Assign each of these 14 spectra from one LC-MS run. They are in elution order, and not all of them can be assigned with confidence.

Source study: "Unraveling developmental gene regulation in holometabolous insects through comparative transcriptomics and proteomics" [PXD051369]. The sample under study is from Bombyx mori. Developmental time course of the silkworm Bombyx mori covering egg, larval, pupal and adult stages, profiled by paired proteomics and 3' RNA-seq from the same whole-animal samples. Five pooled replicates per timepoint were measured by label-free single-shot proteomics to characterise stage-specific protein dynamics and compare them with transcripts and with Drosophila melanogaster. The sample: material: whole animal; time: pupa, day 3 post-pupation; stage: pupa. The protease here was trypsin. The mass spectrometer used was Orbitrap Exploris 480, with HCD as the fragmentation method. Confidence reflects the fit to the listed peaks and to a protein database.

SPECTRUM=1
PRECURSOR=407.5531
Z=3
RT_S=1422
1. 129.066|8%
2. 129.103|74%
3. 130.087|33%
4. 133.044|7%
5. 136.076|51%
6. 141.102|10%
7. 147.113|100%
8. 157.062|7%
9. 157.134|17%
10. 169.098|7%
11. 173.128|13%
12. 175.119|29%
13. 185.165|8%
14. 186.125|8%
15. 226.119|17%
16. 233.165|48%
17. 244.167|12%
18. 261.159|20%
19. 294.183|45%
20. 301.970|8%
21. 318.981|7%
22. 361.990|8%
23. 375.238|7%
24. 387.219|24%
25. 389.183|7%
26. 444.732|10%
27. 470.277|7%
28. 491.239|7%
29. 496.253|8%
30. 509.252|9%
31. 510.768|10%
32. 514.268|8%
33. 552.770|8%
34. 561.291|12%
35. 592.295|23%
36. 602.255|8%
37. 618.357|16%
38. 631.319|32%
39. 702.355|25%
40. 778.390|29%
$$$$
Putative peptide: KSPNSLTSDAAK isolated at M+2 0.80
Fragment matches: 129.103 (y1-H2O), 130.087 (y1-NH3), 147.113 (y1), 444.732 (y9-H2O 2+), 491.239 (y5), 496.253 (b5-H2O), 514.268 (b5), 592.295 (y6)

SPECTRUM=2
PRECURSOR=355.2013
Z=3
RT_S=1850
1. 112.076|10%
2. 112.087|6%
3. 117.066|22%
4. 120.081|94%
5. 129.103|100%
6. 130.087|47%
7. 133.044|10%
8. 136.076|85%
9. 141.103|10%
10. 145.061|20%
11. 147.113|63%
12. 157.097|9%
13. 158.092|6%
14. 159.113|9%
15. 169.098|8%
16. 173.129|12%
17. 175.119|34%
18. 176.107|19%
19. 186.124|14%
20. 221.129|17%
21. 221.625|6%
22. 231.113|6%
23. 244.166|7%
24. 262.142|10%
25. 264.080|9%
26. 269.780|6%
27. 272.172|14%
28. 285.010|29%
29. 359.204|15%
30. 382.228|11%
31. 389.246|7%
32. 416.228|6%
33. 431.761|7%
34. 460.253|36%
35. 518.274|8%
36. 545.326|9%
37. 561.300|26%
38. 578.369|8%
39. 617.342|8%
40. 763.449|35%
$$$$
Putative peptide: SGGVGQK[+57.0215]FVK 0.70
Fragment matches: 117.066 (a2), 120.081 (imm. F), 129.103 (y1-H2O), 130.087 (y1-NH3), 145.061 (b2), 147.113 (y1), 382.228 (y6 2+), 431.761 (y7 2+), 518.274 (int(GQK[+57.0215]F)), 578.369 (y4), 763.449 (y6)

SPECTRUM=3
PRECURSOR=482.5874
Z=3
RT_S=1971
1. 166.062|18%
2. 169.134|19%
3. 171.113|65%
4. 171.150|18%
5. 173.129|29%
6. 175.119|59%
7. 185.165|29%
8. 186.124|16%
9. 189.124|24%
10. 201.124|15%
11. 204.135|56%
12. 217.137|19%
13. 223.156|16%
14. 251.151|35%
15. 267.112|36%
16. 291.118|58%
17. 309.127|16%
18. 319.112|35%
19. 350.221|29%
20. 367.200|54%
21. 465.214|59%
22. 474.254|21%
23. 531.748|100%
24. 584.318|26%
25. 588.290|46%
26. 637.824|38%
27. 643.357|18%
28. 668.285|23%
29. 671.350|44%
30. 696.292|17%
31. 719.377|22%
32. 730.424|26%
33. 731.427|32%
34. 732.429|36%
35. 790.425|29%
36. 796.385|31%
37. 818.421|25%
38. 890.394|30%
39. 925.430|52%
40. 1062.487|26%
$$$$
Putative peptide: AVVLHEKADDYGK isolated at M+1 0.99
Formula: C64H101N17O21; Cleavages seen: 8 of 12
Fragment matches: 171.113 (b2), 186.124 (y2-H2O), 204.135 (y2), 350.221 (int(VLH)), 367.200 (y3), 531.748 (y9 2+), 588.290 (y10 2+), 637.824 (y11 2+), 668.285 (y6), 796.385 (y7), 925.430 (y8), 1062.487 (y9)

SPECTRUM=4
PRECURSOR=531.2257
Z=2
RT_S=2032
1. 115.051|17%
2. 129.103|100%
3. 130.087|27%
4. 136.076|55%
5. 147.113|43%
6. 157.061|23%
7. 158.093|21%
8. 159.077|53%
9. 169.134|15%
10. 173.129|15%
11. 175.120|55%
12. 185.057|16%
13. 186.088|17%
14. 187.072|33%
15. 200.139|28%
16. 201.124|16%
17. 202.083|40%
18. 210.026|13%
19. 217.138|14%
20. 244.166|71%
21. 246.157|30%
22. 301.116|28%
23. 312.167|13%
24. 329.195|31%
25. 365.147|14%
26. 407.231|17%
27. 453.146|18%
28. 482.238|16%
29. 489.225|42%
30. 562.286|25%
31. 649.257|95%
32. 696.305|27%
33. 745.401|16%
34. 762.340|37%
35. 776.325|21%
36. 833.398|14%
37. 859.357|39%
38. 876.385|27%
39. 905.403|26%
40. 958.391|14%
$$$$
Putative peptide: SNYC[+57.0215]EYPK isolated at M+1 0.99
Formula: C46H65N11O16S; Cleavages seen: 5 of 7
Fragment matches: 129.103 (y1-H2O), 130.087 (y1-NH3), 136.076 (imm. Y), 147.113 (y1), 185.057 (b2-NH3), 202.083 (b2), 244.166 (y2), 365.147 (b3), 407.231 (y3), 453.146 (int(YC[+57.0215]E)), 696.305 (y5)

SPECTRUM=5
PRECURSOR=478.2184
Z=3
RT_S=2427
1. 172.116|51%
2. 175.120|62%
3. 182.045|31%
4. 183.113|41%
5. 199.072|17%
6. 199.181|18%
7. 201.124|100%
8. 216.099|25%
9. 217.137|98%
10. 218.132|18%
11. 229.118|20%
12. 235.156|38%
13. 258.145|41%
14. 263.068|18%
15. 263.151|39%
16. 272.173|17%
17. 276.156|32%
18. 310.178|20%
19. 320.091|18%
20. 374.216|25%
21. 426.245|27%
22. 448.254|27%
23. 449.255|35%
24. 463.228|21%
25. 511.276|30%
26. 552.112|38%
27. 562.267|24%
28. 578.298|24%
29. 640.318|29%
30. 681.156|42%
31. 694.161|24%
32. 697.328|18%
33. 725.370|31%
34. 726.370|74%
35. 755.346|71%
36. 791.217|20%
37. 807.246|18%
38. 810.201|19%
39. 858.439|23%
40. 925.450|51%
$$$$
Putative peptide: MLDM[+15.9949]GIDEHQAR isolated at M+1 0.65 or M[+15.9949]LDMGIDEHQAR isolated at M+1 0.30
These differ only in where the modification sits.
Fragment matches, assuming the first: 175.120 (y1), 217.137 (a2), 320.091 (int(DM[+15.9949]G)), 374.216 (y3), 463.228 (y8 2+), 511.276 (y4), 640.318 (y5), 755.346 (y6), 925.450 (y8)

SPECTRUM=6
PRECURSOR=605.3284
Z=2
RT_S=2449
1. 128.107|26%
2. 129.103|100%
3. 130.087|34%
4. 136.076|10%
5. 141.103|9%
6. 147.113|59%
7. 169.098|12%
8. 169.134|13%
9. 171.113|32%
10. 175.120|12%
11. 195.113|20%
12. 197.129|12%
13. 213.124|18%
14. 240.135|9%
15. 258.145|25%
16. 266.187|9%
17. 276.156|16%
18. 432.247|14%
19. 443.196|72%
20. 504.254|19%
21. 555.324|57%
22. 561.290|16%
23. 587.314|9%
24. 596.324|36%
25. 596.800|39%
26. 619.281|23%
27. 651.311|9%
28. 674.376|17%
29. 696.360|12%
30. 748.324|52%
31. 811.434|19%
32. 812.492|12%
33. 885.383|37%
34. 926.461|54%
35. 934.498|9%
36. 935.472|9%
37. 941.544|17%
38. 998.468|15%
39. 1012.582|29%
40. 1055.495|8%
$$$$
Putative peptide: [+42.0106]-LKDHLEGVEK 0.80
Fragment matches: 128.107 (a1), 129.103 (y1-H2O), 130.087 (y1-NH3), 147.113 (y1), 258.145 (y2-H2O), 266.187 (b2-H2O), 276.156 (y2), 432.247 (y4), 561.290 (y5), 596.324 (parent-H2O 2+), 674.376 (y6), 811.434 (y7), 926.461 (y8), 934.498 (b8)

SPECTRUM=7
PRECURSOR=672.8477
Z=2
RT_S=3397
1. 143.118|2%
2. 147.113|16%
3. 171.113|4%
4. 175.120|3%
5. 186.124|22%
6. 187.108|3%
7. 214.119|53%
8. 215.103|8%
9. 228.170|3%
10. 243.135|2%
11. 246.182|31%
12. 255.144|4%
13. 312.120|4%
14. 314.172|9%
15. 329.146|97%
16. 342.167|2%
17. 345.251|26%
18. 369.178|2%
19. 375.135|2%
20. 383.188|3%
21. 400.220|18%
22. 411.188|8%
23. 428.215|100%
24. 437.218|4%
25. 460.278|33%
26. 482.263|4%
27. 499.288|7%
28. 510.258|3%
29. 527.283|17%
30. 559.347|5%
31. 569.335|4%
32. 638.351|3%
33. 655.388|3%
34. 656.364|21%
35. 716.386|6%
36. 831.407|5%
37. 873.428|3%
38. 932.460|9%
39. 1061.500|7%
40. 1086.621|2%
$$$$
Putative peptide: VAIETN[+0.9840]GAYHLR 0.85
Formula: C59H93N17O19; Cleavages seen: 6 of 11
Fragment matches: 143.118 (a2), 171.113 (b2), 175.120 (y1), 716.386 (y6), 831.407 (y7), 932.460 (y8), 1061.500 (y9)

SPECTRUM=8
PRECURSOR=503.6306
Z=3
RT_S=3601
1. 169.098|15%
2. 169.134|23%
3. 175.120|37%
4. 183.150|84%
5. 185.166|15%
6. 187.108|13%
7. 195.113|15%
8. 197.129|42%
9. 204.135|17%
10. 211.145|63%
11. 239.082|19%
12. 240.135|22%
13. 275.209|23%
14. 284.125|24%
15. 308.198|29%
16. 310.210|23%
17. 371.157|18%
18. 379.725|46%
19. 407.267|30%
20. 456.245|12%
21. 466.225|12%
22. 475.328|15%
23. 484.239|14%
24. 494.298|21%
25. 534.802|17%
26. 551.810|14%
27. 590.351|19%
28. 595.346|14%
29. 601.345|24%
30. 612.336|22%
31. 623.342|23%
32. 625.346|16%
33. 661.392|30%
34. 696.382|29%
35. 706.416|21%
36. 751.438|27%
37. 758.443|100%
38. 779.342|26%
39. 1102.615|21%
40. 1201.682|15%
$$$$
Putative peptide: PPIVSEKPADSLKK 0.99
Formula: C68H117N17O21; Cleavages seen: 11 of 13
Fragment matches: 169.098 (int(PA)), 183.150 (int(PI-CO)), 187.108 (int(VS)), 195.113 (b2), 211.145 (int(PI)), 275.209 (y2), 284.125 (int(PAD)), 308.198 (b3), 371.157 (int(PADS)), 379.725 (y7 2+), 407.267 (b4), 475.328 (y4), 484.239 (int(PADSL)), 494.298 (b5), 551.810 (y10 2+), 590.351 (y5), 595.346 (a6), 601.345 (y11 2+), 612.336 (int(PADSLK)), 623.342 (b6), 661.392 (y6), 706.416 (y13 2+), 751.438 (b7), 758.443 (y7), 1102.615 (y10), 1201.682 (y11)

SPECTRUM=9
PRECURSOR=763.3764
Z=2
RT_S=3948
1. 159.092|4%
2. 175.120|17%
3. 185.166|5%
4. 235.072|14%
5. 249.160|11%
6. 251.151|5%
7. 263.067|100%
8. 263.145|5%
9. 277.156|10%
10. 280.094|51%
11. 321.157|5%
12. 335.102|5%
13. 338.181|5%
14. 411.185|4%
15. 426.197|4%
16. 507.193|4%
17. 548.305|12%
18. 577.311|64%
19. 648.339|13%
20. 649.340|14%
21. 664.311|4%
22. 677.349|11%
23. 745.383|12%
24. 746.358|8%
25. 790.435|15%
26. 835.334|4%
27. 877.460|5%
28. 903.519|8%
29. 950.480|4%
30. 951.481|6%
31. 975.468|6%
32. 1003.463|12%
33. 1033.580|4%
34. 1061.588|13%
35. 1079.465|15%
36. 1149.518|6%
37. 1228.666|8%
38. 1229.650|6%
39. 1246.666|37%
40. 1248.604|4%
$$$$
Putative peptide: QEGQGTIIEGSGTVK + a sodium ion in place of a proton (+21.982 Da) (site open) 0.40
Fragment matches: 263.067 (b2-NH3), 280.094 (b2), 548.305 (y6), 677.349 (y7), 790.435 (y8), 903.519 (y9), 1061.588 (y11), 1228.666 (y13-H2O), 1229.650 (y13-NH3), 1246.666 (y13)

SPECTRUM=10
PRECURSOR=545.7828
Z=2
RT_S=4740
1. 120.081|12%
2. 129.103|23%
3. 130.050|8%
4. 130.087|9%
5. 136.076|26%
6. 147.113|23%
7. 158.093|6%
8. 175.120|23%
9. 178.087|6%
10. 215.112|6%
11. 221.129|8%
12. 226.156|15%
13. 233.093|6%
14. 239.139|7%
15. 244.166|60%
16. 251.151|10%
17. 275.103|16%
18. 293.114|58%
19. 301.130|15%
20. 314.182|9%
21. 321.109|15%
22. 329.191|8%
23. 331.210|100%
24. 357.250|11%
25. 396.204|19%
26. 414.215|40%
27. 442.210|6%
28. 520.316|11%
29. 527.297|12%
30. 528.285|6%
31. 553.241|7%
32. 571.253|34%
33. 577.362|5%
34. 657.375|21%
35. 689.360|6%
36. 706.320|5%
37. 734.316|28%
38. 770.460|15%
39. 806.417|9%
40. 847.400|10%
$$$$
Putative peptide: [+42.0106]-DYLHYLPK 0.75
Fragment matches: 129.103 (y1-H2O), 130.050 (a1), 130.087 (y1-NH3), 136.076 (imm. Y), 147.113 (y1), 226.156 (y2-H2O), 244.166 (y2), 251.151 (int(LH)), 293.114 (a2), 301.130 (int(HY)), 321.109 (b2), 329.191 (y5 2+), 357.250 (y3), 414.215 (int(YLH)), 520.316 (y4), 527.297 (int(LHYL)), 553.241 (b4-H2O), 571.253 (b4), 657.375 (y5), 706.320 (a5), 734.316 (b5), 770.460 (y6), 847.400 (b6)

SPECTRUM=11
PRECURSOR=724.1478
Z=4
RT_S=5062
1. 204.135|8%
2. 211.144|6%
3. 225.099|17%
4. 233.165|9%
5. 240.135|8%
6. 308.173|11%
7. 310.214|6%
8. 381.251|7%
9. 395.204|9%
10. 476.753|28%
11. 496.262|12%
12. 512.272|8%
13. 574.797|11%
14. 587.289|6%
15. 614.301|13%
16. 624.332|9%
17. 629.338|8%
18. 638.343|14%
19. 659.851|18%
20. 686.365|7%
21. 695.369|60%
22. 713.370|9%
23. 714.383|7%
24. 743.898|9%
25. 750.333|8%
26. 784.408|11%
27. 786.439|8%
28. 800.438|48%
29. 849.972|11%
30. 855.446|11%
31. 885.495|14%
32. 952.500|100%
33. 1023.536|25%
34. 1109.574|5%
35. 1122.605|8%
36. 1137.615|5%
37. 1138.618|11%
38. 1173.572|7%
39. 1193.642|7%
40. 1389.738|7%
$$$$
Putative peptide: HSVATPFVTHAVAAPIVAVAPAAVSHQSR isolated at M+2 0.99
Formula: C130H207N39O36; Cleavages seen: 16 of 28
Fragment matches: 211.144 (int(PI)), 225.099 (b2), 240.135 (int(AAP)), 308.173 (int(HAV)), 310.214 (int(PIV)), 381.251 (int(APIV)), 395.204 (b4), 476.753 (y9 2+), 496.262 (b15 3+), 512.272 (y10 2+), 574.797 (b11 2+), 614.301 (y5), 624.332 (b12 2+), 638.343 (y13-NH3 2+), 659.851 (b13 2+), 686.365 (b14-H2O 2+), 695.369 (b14 2+), 713.370 (y6), 743.898 (b15 2+), 784.408 (y7), 800.438 (b16 2+), 849.972 (b17 2+), 855.446 (y8), 885.495 (b18 2+), 952.500 (y9), 1023.536 (y10), 1122.605 (y11), 1193.642 (y12), 1389.738 (b14)

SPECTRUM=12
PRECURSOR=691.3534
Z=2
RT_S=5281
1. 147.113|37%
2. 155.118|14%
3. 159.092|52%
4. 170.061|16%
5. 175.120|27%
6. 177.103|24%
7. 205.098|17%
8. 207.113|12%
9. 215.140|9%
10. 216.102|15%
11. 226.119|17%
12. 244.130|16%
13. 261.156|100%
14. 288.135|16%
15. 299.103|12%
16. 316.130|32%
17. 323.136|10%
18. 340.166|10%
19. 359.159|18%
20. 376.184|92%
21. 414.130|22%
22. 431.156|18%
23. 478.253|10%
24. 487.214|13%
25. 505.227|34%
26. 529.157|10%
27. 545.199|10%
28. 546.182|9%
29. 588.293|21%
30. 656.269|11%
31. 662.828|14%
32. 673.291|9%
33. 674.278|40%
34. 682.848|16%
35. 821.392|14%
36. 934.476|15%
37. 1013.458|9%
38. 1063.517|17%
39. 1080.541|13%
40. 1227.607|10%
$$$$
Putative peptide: FGLELDEVTTEK isolated at M+1 0.99
Formula: C61H97N13O23; Cleavages seen: 6 of 11
Fragment matches: 147.113 (y1), 177.103 (a2), 205.098 (b2), 478.253 (y4), 821.392 (y7), 934.476 (y8), 1063.517 (y9)

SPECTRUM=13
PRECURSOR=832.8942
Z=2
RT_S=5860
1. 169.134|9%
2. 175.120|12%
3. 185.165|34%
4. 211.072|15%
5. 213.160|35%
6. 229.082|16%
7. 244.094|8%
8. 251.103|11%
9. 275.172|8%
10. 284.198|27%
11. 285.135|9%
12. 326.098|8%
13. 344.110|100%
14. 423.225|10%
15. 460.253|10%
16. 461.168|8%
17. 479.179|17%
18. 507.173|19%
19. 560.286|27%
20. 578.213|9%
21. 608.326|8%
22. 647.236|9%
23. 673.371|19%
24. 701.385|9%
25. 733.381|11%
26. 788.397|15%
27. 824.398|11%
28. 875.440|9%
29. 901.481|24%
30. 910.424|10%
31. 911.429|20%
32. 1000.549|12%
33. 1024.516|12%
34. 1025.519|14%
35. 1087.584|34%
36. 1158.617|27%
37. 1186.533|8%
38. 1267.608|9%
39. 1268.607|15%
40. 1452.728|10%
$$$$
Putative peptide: [+42.0106]-ADDYASVLDIHFEK 0.85
Formula: C75H109N17O26; Cleavages seen: 10 of 13
Fragment matches: 185.165 (int(VL-CO)), 211.072 (b2-H2O), 213.160 (int(VL)), 229.082 (b2), 285.135 (int(HF)), 326.098 (b3-H2O), 344.110 (b3), 423.225 (y3), 479.179 (a4), 507.173 (b4), 560.286 (y4), 578.213 (b5), 647.236 (b6-H2O), 673.371 (y5), 788.397 (y6), 901.481 (y7), 1000.549 (y8), 1087.584 (y9), 1158.617 (y10)

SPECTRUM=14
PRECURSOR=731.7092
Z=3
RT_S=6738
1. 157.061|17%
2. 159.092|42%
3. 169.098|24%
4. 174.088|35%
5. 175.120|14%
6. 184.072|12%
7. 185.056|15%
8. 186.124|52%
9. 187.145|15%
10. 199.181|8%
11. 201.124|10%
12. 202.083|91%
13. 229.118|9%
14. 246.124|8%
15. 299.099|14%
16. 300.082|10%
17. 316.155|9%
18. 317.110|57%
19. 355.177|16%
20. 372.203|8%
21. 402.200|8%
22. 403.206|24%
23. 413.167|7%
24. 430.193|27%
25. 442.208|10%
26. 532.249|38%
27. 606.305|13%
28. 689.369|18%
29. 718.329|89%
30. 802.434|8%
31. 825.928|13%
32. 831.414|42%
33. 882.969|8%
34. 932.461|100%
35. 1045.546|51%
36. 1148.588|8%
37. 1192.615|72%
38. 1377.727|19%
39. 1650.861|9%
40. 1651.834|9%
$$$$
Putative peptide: NSDLISWK[+57.0215]FITLWENNR 0.90
Formula: C100H149N27O29; Cleavages seen: 13 of 16
Fragment matches: 159.092 (imm. W), 174.088 (a2), 175.120 (y1), 184.072 (b2-H2O), 185.056 (b2-NH3), 201.124 (int(IS)), 202.083 (b2), 229.118 (int(DL)), 299.099 (b3-H2O), 300.082 (b3-NH3), 317.110 (b3), 372.203 (int(WK[+57.0215])), 402.200 (a4), 403.206 (y3), 413.167 (b4-NH3), 430.193 (b4), 532.249 (y4), 606.305 (int(SWK[+57.0215]F)), 689.369 (y10 2+), 718.329 (y5), 825.928 (y12 2+), 831.414 (y6), 932.461 (y7), 1045.546 (y8), 1192.615 (y9), 1377.727 (y10)